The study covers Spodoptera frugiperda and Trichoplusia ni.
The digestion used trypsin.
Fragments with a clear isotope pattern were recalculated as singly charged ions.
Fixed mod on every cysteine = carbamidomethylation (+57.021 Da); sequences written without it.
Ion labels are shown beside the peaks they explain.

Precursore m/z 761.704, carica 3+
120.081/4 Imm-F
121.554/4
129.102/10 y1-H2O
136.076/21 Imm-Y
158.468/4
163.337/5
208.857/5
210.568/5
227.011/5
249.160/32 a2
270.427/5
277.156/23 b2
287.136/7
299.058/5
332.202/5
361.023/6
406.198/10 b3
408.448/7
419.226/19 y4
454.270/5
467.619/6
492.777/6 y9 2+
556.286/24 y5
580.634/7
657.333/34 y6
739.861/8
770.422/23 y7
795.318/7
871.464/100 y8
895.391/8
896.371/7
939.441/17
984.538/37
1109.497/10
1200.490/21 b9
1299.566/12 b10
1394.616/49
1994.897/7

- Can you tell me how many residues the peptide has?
  19 amino acid residues.

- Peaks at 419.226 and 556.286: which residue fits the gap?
  Difference 137.060, in line with histidine (H) (residue mass 137.059).

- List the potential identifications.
  LYEFKDDECVITLTHSNAK (99%)

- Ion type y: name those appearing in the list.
  y4, y5, y6, y7, y8 and y9.

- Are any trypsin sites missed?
  The chain stayed uncut after K5, which makes 1.

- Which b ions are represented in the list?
  b2, b3, b9 and b10.

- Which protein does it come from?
  Fatty acid-binding protein-like (LOC113491740, A0A7E5V8S4, Trichoplusia ni), residues 107 to 125.